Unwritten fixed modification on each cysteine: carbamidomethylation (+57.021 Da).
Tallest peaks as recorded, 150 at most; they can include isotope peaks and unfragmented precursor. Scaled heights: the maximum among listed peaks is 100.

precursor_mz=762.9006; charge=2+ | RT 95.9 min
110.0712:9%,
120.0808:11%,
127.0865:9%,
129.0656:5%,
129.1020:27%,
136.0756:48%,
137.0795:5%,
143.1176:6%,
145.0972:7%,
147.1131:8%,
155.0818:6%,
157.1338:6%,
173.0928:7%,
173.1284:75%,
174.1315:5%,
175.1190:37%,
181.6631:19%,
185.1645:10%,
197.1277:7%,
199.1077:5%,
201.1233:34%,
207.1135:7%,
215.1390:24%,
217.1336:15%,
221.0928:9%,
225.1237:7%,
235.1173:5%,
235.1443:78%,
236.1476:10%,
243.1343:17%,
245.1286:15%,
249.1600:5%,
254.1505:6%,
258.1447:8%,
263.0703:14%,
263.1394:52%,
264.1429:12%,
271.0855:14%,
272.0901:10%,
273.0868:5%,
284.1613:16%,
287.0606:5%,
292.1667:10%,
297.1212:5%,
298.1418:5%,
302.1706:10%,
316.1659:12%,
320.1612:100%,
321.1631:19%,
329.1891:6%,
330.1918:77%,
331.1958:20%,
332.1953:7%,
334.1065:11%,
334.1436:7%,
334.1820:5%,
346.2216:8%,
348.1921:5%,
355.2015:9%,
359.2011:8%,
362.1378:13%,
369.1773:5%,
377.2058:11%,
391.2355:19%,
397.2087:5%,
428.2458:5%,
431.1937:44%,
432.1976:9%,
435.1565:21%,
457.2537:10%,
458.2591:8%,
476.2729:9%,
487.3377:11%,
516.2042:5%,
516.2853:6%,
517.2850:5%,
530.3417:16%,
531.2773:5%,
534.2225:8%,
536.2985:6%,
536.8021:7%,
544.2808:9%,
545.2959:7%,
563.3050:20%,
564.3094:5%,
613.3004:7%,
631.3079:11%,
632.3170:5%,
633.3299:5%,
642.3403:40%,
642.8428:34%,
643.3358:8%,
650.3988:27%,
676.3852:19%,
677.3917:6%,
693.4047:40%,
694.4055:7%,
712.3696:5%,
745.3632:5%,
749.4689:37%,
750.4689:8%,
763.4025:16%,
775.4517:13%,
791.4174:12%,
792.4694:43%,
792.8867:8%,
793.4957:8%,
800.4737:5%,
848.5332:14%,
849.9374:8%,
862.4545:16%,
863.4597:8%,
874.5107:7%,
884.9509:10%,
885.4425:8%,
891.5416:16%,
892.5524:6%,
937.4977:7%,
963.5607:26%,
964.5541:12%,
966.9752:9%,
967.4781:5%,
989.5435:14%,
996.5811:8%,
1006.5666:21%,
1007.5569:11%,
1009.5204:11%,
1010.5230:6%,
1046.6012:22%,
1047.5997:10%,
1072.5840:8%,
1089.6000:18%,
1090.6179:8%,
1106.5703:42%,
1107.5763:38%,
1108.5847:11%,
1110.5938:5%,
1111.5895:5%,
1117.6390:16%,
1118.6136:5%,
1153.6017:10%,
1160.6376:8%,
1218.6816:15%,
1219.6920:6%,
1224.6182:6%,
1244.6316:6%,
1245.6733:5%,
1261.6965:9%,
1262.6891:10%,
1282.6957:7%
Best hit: VYGVPFADISVTEK - 99%
Molecular formula: C71H109N15O22; Precursor neutral mass: 1523.787 Da; Order not fixed by the main ion series: V1-Y2, T12-E13
Annotation: 120.0808 -> immonium F, 129.1020 -> y1-H2O, 136.0756 -> immonium Y, 137.0795 -> immonium Y iso1, 147.1131 -> y1, 235.1443 -> a2, 236.1476 -> a2 iso1, 245.1286 -> b2-H2O, 254.1505 -> internal GVP, 258.1447 -> y2-H2O, 263.1394 -> b2, 264.1429 -> b2 iso1, 292.1667 -> a3, 316.1659 -> internal PFA, 320.1612 -> b3, 321.1631 -> b3 iso1, 377.2058 -> y3, 431.1937 -> internal PFAD, 432.1976 -> internal PFAD iso1, 458.2591 -> y4-H2O, 476.2729 -> y4, 516.2853 -> b5, 544.2808 -> internal PFADI, 545.2959 -> y5-H2O, 563.3050 -> y5, 564.3094 -> y5 iso1, 631.3079 -> internal PFADIS, 632.3170 -> internal PFADIS iso1, 676.3852 -> y6, 677.3917 -> y6 iso1, 791.4174 -> y7, 862.4545 -> y8, 863.4597 -> y8 iso1, 1009.5204 -> y9, 1010.5230 -> y9 iso1, 1106.5703 -> y10, 1107.5763 -> y10 iso1, 1108.5847 -> y10 iso2

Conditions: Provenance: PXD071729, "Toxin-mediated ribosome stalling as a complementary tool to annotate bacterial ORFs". Sample origin: Mycobacterium tuberculosis H37Rv. The sample was digested using trypsin. Instrument used: Orbitrap Eclipse.